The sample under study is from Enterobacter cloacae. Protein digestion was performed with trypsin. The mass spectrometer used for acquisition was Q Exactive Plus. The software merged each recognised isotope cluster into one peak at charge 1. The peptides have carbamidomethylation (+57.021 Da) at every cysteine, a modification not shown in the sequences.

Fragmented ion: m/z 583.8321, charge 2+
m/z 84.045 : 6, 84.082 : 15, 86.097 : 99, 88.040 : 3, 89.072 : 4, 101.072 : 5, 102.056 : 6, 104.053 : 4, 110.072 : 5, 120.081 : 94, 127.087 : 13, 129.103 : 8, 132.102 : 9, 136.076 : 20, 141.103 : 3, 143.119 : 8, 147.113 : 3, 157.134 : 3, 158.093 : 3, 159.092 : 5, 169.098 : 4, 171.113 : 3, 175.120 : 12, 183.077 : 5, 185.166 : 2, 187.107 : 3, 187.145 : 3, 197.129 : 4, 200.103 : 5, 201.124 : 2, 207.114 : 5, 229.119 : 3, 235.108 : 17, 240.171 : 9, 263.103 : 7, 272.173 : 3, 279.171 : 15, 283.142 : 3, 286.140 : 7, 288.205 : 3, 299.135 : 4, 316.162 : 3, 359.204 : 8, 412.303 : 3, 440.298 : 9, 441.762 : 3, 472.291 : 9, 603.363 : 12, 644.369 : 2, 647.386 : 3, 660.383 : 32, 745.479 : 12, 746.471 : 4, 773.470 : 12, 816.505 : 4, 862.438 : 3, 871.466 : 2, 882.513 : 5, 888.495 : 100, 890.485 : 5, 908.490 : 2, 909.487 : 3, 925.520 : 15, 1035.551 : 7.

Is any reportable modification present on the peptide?
Nope.

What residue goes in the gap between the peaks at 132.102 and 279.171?
Taking the difference yields 147.069, in agreement with phenylalanine (F), residue mass 147.068.

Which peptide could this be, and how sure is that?
  RVALYGIDFL (prob. 99%)

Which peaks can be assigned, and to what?
86.10 L/I immonium, 88.04 D immonium, 120.08 F immonium, 132.10 y1, 136.08 Y immonium, 143.12 internal-VA-CO, 171.11 internal-VA, 201.12 internal-ID-CO, 229.12 internal-ID, 235.11 internal-DF-CO, 263.10 internal-DF, 279.17 y2, 286.14 internal-GID, 412.30 a4, 440.30 b4, 603.36 b5, 660.38 b6, 773.47 b7, 871.47 b8-NH3, 888.50 b8

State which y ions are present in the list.
y1 and y2.

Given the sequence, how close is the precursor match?
The m/z calculates to 583.8320, so the error is +0.1 ppm.

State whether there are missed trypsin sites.
Count: 1. Location: after R1.

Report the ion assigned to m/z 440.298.
The identity of the m/z 440.298 peak is b4: the first 4 residues (RVAL), charge 1+.